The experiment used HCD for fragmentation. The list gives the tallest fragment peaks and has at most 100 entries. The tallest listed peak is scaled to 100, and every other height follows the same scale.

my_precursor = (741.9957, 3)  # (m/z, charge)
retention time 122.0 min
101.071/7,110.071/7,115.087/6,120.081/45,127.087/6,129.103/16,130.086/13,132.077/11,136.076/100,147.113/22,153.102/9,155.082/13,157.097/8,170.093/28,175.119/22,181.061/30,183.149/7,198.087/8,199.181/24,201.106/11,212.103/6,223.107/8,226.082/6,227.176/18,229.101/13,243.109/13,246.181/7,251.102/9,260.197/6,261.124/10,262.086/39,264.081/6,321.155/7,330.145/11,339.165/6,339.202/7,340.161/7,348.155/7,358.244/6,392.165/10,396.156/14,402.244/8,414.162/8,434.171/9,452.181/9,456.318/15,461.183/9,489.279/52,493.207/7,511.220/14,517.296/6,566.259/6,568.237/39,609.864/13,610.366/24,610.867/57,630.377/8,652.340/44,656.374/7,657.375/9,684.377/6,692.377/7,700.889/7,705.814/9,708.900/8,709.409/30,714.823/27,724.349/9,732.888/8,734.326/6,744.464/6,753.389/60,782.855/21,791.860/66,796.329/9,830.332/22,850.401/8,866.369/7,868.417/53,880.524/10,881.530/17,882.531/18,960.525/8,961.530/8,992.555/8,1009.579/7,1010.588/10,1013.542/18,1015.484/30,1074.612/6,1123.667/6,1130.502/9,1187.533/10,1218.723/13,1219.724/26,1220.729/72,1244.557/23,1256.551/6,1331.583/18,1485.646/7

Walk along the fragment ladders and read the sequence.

The 3+ precursor ion, m/z 741.9957, has neutral mass 2222.965 Da.

The y series goes from the C-terminus, and its starting value is water plus a proton (19.018):
y1 175.119: +156.101 = R
y3 402.244: +227.125 = possibly A + R, or L/I + N, or Q + V (order not shown)
y4 489.279: +87.035 = S
y5 652.340: +163.061 = Y
y6 753.389: +101.049 = T
y7 868.417: +115.028 = D
y8 1015.484: +147.067 = F
y9 1130.502: +115.018 = D
y10 1187.533: +57.031 = G
y11 1244.557: +57.024 = G
y12 1331.583: +87.026 = S
y14 1485.646: +154.063 = possibly G + P (order not shown)
Delta mass, final y ion to intact peptide (MH+): 738.33 = a stretch of undetermined residues

Starting from a proton (1.007), the b series reads from the N-terminus:
b2 251.102: +250.095 = possibly S + Y (order not shown)
b3 414.162: +163.060 = Y
b4 511.220: +97.058 = P
b ion 796.329: +285.109 = a stretch of undetermined residues

Across the two ladders, b 511.220 to the complement of y 1485.646: 228.11 = possibly D + L/I, or E + V (order not shown)
Across the two ladders, b 796.329 to the complement of y 1485.646: 57.00 = G
Across the two ladders, b 796.329 to the complement of y 1331.583: 97.07 = P

From these steps alone: [250.095 Da]YP[228.11 Da]GPSGGDFDTYS[227.125 Da]R.

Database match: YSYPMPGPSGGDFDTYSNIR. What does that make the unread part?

- YS: calculated 250.095, observed 250.095
- MP: calculated 228.093, observed 228.11
- NI: calculated 227.127, observed 227.125
Peptide mass: 2222.958 Da (calculated).

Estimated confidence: 99%
Fragment ions:
imm F 120.081
PG-CO internal 127.087
imm Y 136.076
PG internal 155.082
y1 175.119
PM-CO internal 201.106
a2 223.107
PM internal 229.101
b2 251.102
YP internal 261.124
SYP-H2O internal 330.145
PGPS internal 339.165
SYP internal 348.155
YPM internal 392.165
b3-H2O 396.156
y3 402.244
b3 414.162
y4 489.279
b4-H2O 493.207
b4 511.220
y5 652.340
y13-H2O(2+) 705.814
y13(2+) 714.823
y14-H2O(2+) 734.326
y6 753.389
y15-H2O(2+) 782.855
y15(2+) 791.860
b7 796.329
y7-H2O 850.401
y7 868.417
y8 1015.484
y9 1130.502
y10 1187.533
y11 1244.557
y12 1331.583
y14 1485.646